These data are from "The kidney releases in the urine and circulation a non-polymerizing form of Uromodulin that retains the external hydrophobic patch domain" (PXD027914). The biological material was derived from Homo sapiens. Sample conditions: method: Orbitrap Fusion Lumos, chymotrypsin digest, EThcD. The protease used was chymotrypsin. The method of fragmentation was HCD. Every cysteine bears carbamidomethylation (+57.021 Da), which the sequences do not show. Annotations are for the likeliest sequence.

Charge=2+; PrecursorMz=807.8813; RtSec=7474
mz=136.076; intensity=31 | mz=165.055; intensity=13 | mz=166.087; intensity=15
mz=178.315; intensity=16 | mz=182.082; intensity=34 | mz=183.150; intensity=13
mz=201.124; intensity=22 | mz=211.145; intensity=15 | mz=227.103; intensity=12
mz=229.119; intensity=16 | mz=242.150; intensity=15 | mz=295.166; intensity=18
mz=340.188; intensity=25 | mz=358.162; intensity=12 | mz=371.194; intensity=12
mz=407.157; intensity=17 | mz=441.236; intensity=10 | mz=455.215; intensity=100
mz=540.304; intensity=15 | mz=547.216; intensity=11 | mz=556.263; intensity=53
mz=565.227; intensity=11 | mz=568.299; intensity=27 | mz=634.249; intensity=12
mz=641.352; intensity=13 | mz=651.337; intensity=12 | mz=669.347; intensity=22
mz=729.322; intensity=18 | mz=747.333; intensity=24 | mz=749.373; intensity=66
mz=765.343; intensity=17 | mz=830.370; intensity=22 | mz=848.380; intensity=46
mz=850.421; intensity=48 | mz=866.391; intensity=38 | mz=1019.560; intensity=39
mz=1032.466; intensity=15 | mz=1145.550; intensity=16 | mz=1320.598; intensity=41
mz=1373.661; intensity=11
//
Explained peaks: [(182.08, "y1"), (295.17, "y2"), (749.37, "y6"), (850.42, "y7"), (407.16, "b4"), (565.23, "b6"), (765.34, "b8"), (866.39, "b9"), (1320.60, "b13"), (547.22, "b6-H2O"), (634.25, "b7-H2O"), (747.33, "b8-H2O"), (848.38, "b9-H2O"), (183.15, "int PL-CO"), (201.12, "int SI"), (211.15, "int PL"), (229.12, "int DL"), (340.19, "int PLE"), (358.16, "int LED"), (441.24, "int TPLE"), (455.22, "int PLED"), (568.30, "int PLEDL"), (136.08, "immonium Y")]
Best match: YGGESASITPLEDLY [90%]
Modified residues: none | Elemental formula: C72H107N15O27 | Calculated mass: 1613.7461 Da | Mass error: +1.2 ppm | Backbone bonds with an ion: 6 of 14 | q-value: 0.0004 | From protein: Rab GDP dissociation inhibitor beta (GDI2, P50395) | Species: Homo sapiens | Measured neutral mass: 1613.748 Da | Order not fixed by the main ion series: Y1-E4, S5-A6, S7-I8, P10-D13